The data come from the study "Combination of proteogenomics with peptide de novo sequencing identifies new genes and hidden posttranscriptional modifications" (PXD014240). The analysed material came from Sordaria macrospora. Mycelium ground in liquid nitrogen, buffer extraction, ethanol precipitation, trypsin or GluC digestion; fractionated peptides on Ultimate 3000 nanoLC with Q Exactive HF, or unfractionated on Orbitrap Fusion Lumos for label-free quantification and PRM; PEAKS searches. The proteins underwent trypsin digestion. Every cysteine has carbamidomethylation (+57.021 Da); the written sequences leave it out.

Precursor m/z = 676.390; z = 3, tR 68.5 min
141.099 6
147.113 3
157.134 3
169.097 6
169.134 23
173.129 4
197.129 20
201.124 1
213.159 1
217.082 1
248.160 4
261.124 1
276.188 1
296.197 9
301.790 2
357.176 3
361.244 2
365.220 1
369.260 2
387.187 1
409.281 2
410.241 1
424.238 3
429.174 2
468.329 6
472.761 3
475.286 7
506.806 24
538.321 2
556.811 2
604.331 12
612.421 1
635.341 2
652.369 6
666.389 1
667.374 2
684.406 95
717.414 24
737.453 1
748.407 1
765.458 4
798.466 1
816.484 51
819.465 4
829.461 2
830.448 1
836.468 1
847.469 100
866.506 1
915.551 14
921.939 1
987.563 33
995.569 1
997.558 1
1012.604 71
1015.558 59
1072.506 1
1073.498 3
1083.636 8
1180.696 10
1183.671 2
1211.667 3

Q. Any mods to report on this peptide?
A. No modifications to list.

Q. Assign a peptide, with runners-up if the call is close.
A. RVLVTDYPAPVVIENLTK
Confidence in the match: confident, 99%

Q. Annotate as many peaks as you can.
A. [(147.113, "y1+"), (169.097, "int(PA)"), (169.134, "int(PV-CO)"), (173.129, "int(VT-CO)"), (197.129, "int(PV)"), (201.124, "int(VT)"), (213.159, "int(VL)"), (217.082, "int(TD)"), (248.160, "y2+"), (261.124, "int(YP)"), (276.188, "b5-H2O++"), (296.197, "int(PVV)"), (357.176, "int(IEN)"), (361.244, "y3+"), (365.220, "int(PAPV)"), (369.260, "b3+"), (409.281, "int(PVVI)"), (424.238, "b7++"), (468.329, "b4+"), (472.761, "b8++"), (475.286, "y4+"), (506.806, "y9++"), (538.321, "int(PVVIE)"), (556.811, "b10++"), (604.331, "y5+"), (652.369, "int(PVVIEN)"), (666.389, "b6-H2O+"), (667.374, "b6-NH3+"), (684.406, "b6+"), (717.414, "y6+"), (798.466, "y7-H2O+"), (816.484, "y7+"), (829.461, "b7-H2O+"), (830.448, "b7-NH3+"), (847.469, "b7+"), (915.551, "y8+"), (987.563, "a9+"), (995.569, "y9-NH3+"), (1012.604, "y9+"), (1015.558, "b9+"), (1083.636, "y10+"), (1180.696, "y11+")]

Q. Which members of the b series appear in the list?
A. b3, b4, b6, b7, b8, b9 and b10.

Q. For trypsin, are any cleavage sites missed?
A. The count is 1, after R1.

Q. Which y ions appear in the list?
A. y1, y2, y3, y4, y5, y6, y7, y8, y9, y10 and y11.